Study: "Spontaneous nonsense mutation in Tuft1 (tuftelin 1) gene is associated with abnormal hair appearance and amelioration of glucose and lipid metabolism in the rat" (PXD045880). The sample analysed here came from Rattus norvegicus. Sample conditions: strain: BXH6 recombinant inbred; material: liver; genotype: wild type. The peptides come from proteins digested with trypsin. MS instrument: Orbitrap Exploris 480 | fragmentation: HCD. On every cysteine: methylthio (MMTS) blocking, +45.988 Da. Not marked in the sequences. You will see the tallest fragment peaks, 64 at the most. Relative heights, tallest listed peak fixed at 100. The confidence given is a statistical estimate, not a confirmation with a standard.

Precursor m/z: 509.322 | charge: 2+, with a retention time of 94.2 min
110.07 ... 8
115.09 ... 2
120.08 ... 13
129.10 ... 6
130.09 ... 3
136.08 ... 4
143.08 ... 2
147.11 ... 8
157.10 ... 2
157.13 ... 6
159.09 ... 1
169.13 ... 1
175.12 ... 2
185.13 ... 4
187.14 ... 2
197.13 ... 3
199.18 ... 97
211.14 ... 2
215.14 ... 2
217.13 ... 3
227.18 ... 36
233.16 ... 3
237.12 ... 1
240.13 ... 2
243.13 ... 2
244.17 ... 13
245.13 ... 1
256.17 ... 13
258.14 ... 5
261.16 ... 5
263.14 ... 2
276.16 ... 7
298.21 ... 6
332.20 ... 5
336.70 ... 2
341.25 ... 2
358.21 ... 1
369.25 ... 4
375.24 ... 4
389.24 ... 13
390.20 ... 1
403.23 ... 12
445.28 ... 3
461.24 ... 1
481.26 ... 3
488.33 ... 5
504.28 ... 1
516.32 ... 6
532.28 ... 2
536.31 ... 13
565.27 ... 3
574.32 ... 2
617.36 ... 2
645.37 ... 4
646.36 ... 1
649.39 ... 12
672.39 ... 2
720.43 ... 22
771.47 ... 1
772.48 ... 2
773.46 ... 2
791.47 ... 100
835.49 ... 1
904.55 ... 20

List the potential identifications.
LLAALFLEK, 99%

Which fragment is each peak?
115.09 int AA-CO, 120.08 F immonium, 129.10 y1-H2O, 130.09 y1-NH3, 143.08 int AA, 147.11 y1, 157.13 int LA-CO, 185.13 int LA, 199.18 a2, 215.14 int LE-CO, 227.18 b2, 233.16 int LF-CO, 243.13 int LE, 256.17 int LAA, 258.14 y2-H2O, 261.16 int LF, 276.16 y2, 298.21 b3, 332.20 int ALF, 341.25 a4, 369.25 b4, 389.24 y3, 403.23 int AALF, 445.28 int ALFL, 536.31 y4, 649.39 y5, 720.43 y6, 773.46 y7-H2O, 791.47 y7, 904.55 y8

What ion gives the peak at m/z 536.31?
Ion y4 is the peak at m/z 536.31: the last 4 residues (FLEK), charge 1+.